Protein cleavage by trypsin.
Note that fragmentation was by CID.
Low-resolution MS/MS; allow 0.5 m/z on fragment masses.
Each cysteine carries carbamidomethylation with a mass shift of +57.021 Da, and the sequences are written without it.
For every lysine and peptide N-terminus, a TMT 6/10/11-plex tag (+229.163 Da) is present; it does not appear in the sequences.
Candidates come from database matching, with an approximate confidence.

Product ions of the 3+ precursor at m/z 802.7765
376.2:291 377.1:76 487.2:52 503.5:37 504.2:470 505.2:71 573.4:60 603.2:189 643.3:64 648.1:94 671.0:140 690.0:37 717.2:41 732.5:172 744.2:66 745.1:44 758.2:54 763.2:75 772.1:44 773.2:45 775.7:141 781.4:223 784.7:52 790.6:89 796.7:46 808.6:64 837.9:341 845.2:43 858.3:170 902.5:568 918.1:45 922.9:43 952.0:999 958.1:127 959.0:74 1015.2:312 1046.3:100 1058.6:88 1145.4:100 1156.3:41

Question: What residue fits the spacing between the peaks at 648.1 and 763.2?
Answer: The separation is 115.1, consistent with aspartate (D) at residue mass 115.0.

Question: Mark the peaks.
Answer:
y1 +K 376.2
y2 +Q 504.2
y3 +V 603.2
y4 +E 732.5
y5 +L 845.2
b4 648.1
b5 +D 763.2
b8 +PSV 1046.3
b9 +V 1145.4
b9++ 573.4
b13++ 781.4
b14++ +L 837.9
b15++ +E 902.5
b16++ +V 952.0
y2-NH3 487.2
b11-H2O++ 643.3
p-H2O+++ 796.7
y1 isotope 377.1
y2 isotope 505.2

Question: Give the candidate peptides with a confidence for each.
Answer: YAAIDPSVVSAEELEVQK, almost certain

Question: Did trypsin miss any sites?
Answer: Zero.